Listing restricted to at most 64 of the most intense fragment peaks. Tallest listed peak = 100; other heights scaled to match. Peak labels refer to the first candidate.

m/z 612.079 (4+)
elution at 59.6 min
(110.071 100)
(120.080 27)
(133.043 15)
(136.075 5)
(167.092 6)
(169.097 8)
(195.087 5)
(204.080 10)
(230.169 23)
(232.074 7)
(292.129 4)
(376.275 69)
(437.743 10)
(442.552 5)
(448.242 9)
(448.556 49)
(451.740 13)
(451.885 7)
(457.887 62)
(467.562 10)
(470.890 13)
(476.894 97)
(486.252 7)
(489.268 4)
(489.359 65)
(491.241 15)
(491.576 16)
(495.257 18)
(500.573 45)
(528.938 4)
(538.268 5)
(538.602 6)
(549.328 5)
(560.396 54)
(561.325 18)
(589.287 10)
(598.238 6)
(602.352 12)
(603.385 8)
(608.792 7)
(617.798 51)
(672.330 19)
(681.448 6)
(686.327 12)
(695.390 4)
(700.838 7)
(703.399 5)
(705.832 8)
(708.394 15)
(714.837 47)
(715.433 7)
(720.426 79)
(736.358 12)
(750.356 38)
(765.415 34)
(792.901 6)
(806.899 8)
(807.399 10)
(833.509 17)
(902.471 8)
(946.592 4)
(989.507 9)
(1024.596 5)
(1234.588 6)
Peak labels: 376.275 [y1] | 489.359 [y2] | 560.396 [y3] | 720.426 [y4] | 833.509 [y5] | 946.592 [y6] | 448.242 [b2] | 561.325 [b3] | 708.394 [b4] | 765.415 [b5] | 902.471 [b6] | 451.740 [b6^2] | 989.507 [b7] | 495.257 [b7^2] | 589.287 [b9^2] | 1234.588 [b10] | 617.798 [b10^2] | 686.327 [b11^2] | 457.887 [b11^3] | 714.837 [b12^2] | 476.894 [b12^3] | 750.356 [b13^2] | 500.573 [b13^3] | 806.899 [b14^2] | 538.268 [b14^3] | 703.399 [y4-NH3] | 486.252 [b7-H2O^2] | 608.792 [b10-H2O^2] | 705.832 [b12-H2O^2] | 167.092 [internal-GH-CO] | 195.087 [internal-GH] | 204.080 [internal-C(+57.02)A-CO] | 232.074 [internal-C(+57.02)A] | 110.071 [Imm-H] | 120.080 [Imm-F] | 133.043 [Imm-C(cam)] | 230.169 [tag ion] | 538.602 [b14^3+i] | 807.399 [b14^2+i]
First choice: (+229.16)-MSIFGHSMGGHGALIC(+57.02)ALK(+229.16), very high, 99%
Mods: a TMT 6/10/11-plex tag on the N-terminus, carbamidomethylation on C16 and a TMT 6/10/11-plex tag on K19
Calculated mass: 2444.2896 Da
Share of listed intensity explained: 81%
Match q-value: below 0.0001
Protein: S-formylglutathione hydrolase (Esd, Q9R0P3)
Protein positions: 143-161
Measured neutral mass: 2444.287 Da
Residues whose order the peaks leave open: M1-S2, M8-G9

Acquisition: The biological material was derived from Mus musculus. Recorded for this sample: strain: C57BL/6N; sex: male and female mixed in TMT set. Enzyme used for proteolysis: trypsin. Instrument and fragmentation method: Orbitrap Exploris 240, HCD.